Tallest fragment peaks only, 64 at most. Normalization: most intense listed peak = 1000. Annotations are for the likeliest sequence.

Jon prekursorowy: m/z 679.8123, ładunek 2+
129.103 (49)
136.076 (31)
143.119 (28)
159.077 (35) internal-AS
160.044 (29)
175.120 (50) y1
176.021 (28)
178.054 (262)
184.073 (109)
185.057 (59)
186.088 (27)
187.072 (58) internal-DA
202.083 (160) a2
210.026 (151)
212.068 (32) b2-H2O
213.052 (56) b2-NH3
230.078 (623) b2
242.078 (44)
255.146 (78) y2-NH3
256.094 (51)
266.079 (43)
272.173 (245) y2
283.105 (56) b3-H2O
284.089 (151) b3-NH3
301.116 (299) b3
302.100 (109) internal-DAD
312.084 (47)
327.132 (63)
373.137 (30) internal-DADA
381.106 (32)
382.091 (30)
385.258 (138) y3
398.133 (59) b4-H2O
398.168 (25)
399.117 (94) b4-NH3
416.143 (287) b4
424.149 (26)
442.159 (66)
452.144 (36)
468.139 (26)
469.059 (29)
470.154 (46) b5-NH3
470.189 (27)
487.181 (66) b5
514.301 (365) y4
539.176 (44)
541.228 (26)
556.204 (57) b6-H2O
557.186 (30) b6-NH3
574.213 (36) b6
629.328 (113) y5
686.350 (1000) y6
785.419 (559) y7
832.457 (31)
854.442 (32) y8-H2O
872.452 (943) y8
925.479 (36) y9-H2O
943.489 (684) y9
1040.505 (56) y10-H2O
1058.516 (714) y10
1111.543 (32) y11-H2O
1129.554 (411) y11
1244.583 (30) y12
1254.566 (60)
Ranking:
- NDADASVGDELPR - 99%
Theoretical neutral mass: 1357.6110 Da
Backbone bonds with an ion: 12 of 12
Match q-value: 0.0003
Protein: Hemerythrin HHE cation binding domain protein (KsCSTR_40340, Q1Q7N9)
Residues: 234-246
Order taken from the database: none

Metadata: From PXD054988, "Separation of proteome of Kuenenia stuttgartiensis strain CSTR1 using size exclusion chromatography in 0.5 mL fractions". Sample source (organism): Candidatus Kuenenia stuttgartensis. The sample: run type: fraction series; strain: CSTR1; material: cell extract; extract: size exclusion fraction F18 (0.5 mL); fraction: F18. The digest was prepared with trypsin. The measurements used Orbitrap Fusion as the mass spectrometer and HCD for fragmentation.